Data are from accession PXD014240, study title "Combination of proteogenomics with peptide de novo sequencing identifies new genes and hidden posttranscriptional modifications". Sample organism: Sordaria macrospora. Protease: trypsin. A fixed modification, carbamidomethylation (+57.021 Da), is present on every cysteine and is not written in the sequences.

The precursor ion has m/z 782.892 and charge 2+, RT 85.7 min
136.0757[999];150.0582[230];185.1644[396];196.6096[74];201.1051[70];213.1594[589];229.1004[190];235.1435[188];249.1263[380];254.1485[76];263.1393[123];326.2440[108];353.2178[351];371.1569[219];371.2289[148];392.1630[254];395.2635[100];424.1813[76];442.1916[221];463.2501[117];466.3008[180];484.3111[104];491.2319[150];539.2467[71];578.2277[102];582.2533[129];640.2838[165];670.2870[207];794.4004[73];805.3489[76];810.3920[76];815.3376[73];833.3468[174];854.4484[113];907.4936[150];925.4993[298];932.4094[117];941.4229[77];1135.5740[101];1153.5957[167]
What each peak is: 150.06 y1; 249.13 y2; 640.28 y5; 213.16 b2; 326.24 b3; 484.31 b5; 925.50 b10; 1153.60 b12; 395.26 b4-H2O; 466.30 b5-H2O; 907.49 b10-H2O; 1135.57 b12-H2O; 185.16 a2; 201.11 int PM-CO; 229.10 int PM; 235.14 int YV-CO; 263.14 int YV; 371.16 int PSAD; 392.16 int PMY; 442.19 int PSADA; 491.23 int PMYV; 539.25 int PSADAP; 136.08 imm. Y
Assignment: VIISAPSADAPMYVM
ID confidence: very high, 99%
Modifications: none; Theoretical neutral mass: 1563.7677 Da; Matched intensity: 73%; Bonds covered: 7 of 14; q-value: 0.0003; Protein: Glyceraldehyde-3-phosphate dehydrogenase (GPD, Q8WZN0); Position in protein: 118-132; Organism: Sordaria macrospora; Cleavage: one end was not made by the enzyme